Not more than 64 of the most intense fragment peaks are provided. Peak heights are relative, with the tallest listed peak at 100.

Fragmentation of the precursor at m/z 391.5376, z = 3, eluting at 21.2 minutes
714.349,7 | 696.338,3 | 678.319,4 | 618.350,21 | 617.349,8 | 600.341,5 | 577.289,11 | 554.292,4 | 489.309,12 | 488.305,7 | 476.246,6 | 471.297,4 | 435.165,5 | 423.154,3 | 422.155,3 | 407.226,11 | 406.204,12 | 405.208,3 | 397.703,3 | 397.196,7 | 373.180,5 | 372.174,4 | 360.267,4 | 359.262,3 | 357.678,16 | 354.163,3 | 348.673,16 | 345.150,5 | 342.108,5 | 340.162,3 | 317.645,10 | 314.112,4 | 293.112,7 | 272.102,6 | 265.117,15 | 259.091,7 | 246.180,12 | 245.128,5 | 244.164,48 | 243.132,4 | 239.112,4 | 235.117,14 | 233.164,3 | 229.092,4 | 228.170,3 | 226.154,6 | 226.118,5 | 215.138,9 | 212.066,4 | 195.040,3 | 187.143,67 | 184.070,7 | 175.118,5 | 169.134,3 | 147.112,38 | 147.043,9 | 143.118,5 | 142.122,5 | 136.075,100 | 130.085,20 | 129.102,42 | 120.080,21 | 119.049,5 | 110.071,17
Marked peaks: {"y1": 147.112, "y4": 405.208, "y5": 476.246, "y6": 577.289, "y7": 714.349, "y7 2+": 357.678, "y8 2+": 406.204, "b2": 215.138, "y1-H2O": 129.102, "y1-NH3": 130.085, "y7-H2O": 696.338, "y7-H2O 2+": 348.673, "y8-H2O 2+": 397.196, "a2": 187.143, "Imm-H": 110.071, "Imm-F": 120.080}
Proposed peptide: TIFPHTAGSNK
Estimated confidence: almost certain, 99%
Mods: none | Error: -6.5 ppm | Protein: BAR/IMD domain-containing adapter protein 2-like 1 (BAIAP2L1, Q9UHR4) | Position in protein: 346-356 | Taxon: Homo sapiens

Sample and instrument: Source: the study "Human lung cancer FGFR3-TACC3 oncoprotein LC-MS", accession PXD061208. Derived from Homo sapiens. Sample conditions: strain: A549; material: cell lysate immunoprecipitate; extract: anti-FLAG immunoprecipitation. enzyme=trypsin. How were the spectra acquired? On Orbitrap Exploris 480, using HCD.